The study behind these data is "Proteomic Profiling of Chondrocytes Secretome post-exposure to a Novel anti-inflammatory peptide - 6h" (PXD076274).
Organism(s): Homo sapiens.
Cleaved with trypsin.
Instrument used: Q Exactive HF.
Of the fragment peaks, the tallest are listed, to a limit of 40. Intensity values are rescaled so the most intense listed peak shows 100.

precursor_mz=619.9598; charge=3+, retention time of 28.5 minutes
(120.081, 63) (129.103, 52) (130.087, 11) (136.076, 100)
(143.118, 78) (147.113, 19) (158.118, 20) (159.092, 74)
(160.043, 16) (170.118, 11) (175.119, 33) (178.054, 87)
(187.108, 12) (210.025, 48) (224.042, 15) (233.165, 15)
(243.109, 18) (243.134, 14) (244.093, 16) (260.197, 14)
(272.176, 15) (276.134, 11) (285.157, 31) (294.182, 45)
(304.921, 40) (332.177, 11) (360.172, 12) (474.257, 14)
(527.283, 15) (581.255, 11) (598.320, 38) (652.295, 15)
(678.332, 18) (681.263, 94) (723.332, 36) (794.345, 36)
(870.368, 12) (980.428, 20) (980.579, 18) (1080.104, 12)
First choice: [Carbamidomethyl]-LNLEAINYM[Oxidation]AADGDFK
Est. probability: 75%
Competing matches: n/a
What each peak is:
mz,ion
147.113,y1
294.182,y2
581.255,y5
652.295,y6
723.332,y7
870.368,y8
285.157,b2
527.283,b4
598.320,b5
129.103,y1-18
130.087,y1-17
143.118,a1
244.093,internal-ADG
120.081,imm F
136.076,imm Y